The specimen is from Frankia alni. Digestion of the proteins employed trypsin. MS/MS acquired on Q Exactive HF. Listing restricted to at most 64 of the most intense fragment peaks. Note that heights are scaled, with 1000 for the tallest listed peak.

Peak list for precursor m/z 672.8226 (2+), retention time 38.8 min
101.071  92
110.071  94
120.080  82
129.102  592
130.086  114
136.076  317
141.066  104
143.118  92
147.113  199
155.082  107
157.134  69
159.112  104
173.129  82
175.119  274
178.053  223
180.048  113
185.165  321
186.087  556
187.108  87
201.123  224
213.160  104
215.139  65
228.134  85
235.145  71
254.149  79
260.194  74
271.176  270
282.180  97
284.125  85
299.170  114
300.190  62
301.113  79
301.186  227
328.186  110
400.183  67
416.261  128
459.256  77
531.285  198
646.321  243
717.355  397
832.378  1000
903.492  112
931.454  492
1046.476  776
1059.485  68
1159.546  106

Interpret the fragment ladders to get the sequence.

Precursor (2+) at m/z 672.8226: neutral mass 1343.631 Da.

For the y series, read from the C-terminus and start from water plus a proton (19.018):
y1 175.119: +156.101 = R
y3 416.261: +241.142 = a gap consistent with L/I + Q
y4 531.285: +115.024 = D
y5 646.321: +115.036 = D
y6 717.355: +71.034 = A
y7 832.378: +115.023 = D
y8 931.454: +99.076 = V
y9 1046.476: +115.022 = D
y10 1159.546: +113.070 = L/I
How far from the last y ion to MH+? 185.09 = a gap consistent with A + N, or G + Q

The b series goes from the N-terminus, and its starting value is a proton (1.007):
b? 186.087: +185.080 = a gap consistent with A + N, or G + Q
b? 299.170: +113.083 = L/I

That gives <gap 185.080>LDVDADD<gap 241.142>R; these steps do not settle the rest. Read L as L or I.

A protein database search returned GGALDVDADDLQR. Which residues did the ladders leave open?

GGA accounts for the 185.080 gap (calc. 185.080).
LQ accounts for the 241.142 gap (calc. 241.143).
Its calculated mass is 1343.632 Da, and the precursor gives 1343.631.

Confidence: firm, 99%
Assignments:
175.119	y1
416.261	y3
531.285	y4
646.321	y5
717.355	y6
832.378	y7
931.454	y8
1046.476	y9
1159.546	y10
186.087	b3
299.170	b4
271.176	a4
328.186	int LDV
101.071	Imm-Q